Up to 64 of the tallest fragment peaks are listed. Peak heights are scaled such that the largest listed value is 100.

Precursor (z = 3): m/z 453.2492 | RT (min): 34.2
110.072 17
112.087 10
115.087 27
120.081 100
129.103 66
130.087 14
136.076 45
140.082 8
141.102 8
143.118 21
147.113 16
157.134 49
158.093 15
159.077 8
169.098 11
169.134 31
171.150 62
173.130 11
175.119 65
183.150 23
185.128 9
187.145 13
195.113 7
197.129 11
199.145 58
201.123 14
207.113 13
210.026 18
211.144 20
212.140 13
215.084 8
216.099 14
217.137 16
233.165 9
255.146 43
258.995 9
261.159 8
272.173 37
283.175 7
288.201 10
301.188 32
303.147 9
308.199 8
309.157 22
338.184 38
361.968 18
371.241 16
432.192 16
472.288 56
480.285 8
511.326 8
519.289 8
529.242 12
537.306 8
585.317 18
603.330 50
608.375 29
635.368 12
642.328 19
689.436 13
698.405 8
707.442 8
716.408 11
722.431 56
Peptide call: KC(+71.04)EPIIMTVPR (0.75)
Precursor neutral mass: 1356.726 Da
Ions assigned:
112.087	immonium R-NH3
158.093	y1-NH3
175.119	y1
255.146	y2-NH3
272.173	y2
303.147	b2
371.241	y3
432.192	b3
472.288	y4
519.289	y9-H2O++
529.242	b4
585.317	y5-H2O
603.330	y5
642.328	b5
698.405	y6-H2O
716.408	y6

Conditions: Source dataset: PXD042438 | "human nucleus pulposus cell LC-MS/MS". The sample originates from Homo sapiens. Human nucleus pulposus cells were used to immunoprecipitate endogenous TFEB in order to identify TFEB-binding proteins and check TFEB lysine methylation status in the context of intervertebral disc degeneration. The single deposited run is a processed search result of the TFEB co-immunoprecipitate. Sample conditions: material: nucleus pulposus cells; extract: co-immunoprecipitate, SDS-PAGE in-gel digest. Proteins were digested with trypsin. MS2 spectra: HCD, acquired on Q Exactive.